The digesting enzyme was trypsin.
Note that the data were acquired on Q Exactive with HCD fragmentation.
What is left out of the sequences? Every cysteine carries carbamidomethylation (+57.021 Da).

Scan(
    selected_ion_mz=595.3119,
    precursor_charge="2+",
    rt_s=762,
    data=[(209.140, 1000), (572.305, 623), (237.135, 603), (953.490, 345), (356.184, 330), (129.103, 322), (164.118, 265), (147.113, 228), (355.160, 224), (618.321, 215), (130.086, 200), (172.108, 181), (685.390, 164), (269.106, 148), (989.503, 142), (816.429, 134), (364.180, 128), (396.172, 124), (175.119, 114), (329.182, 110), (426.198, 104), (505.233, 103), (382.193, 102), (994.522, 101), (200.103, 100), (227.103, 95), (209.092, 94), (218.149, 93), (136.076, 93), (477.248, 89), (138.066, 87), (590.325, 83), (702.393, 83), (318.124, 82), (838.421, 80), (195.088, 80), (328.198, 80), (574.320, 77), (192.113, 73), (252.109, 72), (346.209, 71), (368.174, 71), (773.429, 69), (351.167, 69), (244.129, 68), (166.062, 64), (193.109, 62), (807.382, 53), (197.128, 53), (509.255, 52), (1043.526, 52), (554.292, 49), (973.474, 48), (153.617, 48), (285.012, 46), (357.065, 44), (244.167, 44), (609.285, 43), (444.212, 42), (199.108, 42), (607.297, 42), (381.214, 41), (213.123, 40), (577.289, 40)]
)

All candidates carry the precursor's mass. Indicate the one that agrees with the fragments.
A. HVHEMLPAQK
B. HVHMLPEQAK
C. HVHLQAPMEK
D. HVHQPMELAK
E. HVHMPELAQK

The answer is B.

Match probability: 99%
Fragment matches: 129.10 y1-18 | 130.09 y1-17 | 147.11 y1 | 172.11 QA-28 internal | 199.11 PE-28 internal | 200.10 QA internal | 209.09 PE-18 internal | 209.14 a2 | 218.15 y2 | 227.10 PE internal | 237.14 b2 | 269.11 HM internal | 328.20 y3-18 | 329.18 y3-17 | 346.21 y3 | 355.16 PEQ internal | 356.18 b3-18 | 368.17 VHM internal | 382.19 HML internal | 426.20 PEQA internal | 477.25 y8^2+ | 505.23 b4 | 554.29 y5-18 | 572.31 y5 | 590.33 a5 | 618.32 b5 | 685.39 y6 | 816.43 y7 | 953.49 y8